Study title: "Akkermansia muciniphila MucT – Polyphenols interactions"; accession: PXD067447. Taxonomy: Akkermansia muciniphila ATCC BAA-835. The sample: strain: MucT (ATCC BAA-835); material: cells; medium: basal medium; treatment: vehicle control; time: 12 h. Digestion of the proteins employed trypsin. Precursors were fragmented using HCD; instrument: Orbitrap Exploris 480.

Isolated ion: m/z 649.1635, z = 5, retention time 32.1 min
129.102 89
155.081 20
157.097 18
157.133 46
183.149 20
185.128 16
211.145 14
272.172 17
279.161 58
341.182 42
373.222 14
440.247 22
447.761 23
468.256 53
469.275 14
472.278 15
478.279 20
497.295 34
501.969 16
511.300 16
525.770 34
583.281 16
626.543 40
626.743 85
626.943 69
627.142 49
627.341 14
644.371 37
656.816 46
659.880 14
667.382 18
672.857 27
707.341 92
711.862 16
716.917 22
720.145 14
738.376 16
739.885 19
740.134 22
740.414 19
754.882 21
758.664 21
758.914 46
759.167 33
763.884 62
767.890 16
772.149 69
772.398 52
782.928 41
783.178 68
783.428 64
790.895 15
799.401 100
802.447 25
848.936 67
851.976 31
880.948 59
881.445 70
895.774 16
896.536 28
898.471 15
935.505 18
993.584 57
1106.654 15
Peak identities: 272.17 -> y2+ +PR, 373.22 -> y3+ +T, 644.37 -> y6+ +GTL, 935.51 -> y9+ +GPH, 468.26 -> y9++, 525.77 -> y10++ +D, 583.28 -> y11++ +D, 656.82 -> y12++ +F, 707.34 -> y13++ +T, 763.88 -> y14++ +L, 799.40 -> y15++ +A, 848.94 -> y16++ +V, 898.47 -> y17++ +V, 626.54 -> y30^5, 211.15 -> b2+ +IP, 659.88 -> b13++, 469.28 -> y4-NH3+, 627.34 -> y6-NH3+, 754.88 -> y14-H2O++, 790.90 -> y15-NH3++, 183.15 -> a2+, 341.18 -> internal PDK, 440.25 -> internal VPDK, 626.74 -> y30^5 isotope, 626.94 -> y30^5 2nd isotope, 627.14 -> y30^5 3rd isotope
Putative peptide: IPGVTVNRVAVPDKVVALTFDDGPHGTLTPR
Confidence: 99%
Mods: none | Chemical formula: C145H237N41O43 | Observed mass: 3240.781 Da